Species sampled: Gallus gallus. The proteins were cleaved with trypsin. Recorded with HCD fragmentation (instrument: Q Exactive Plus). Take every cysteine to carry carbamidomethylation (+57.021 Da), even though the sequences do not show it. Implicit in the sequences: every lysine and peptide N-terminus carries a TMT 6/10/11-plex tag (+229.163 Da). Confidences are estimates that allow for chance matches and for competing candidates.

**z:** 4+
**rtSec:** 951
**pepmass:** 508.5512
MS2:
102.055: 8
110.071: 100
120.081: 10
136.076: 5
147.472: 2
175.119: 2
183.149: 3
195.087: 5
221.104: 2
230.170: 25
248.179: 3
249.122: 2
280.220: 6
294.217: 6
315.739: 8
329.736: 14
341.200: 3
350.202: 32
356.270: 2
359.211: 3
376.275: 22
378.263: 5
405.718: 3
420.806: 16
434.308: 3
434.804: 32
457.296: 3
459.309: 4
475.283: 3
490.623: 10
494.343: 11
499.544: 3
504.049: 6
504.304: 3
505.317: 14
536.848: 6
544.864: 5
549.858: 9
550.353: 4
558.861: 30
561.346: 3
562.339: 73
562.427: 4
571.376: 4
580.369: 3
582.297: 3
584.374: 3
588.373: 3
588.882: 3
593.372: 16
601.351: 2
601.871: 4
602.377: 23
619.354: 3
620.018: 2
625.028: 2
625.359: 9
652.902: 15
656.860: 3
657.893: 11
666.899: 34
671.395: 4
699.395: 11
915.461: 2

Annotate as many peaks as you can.
376.275 = y1, 505.317 = y2, 562.339 = y3, 699.395 = y4, 350.202 = y4²⁺, 582.297 = y8²⁺, 294.217 = b1²⁺, 329.736 = b2²⁺, 378.263 = b3²⁺, 434.804 = b4²⁺, 558.861 = b6²⁺, 602.377 = b7²⁺, 666.899 = b8²⁺, 490.623 = b9³⁺, 341.200 = y4-H2O²⁺, 405.718 = y5-H2O²⁺, 549.858 = b6-H2O²⁺, 550.353 = b6-NH3²⁺, 593.372 = b7-H2O²⁺, 657.893 = b8-H2O²⁺, 504.049 = p-H2O⁴⁺, 195.087 = int(HG), 249.122 = int(FT), 102.055 = E immonium, 110.071 = H immonium, 120.081 = F immonium, 230.170 = intact tag, 504.304 = p-H2O⁴⁺+i

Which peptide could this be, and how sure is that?
KAPIFTSEHGEK
P(correct): 99%

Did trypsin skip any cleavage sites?
Cleavage was missed after K1, for a total of 1.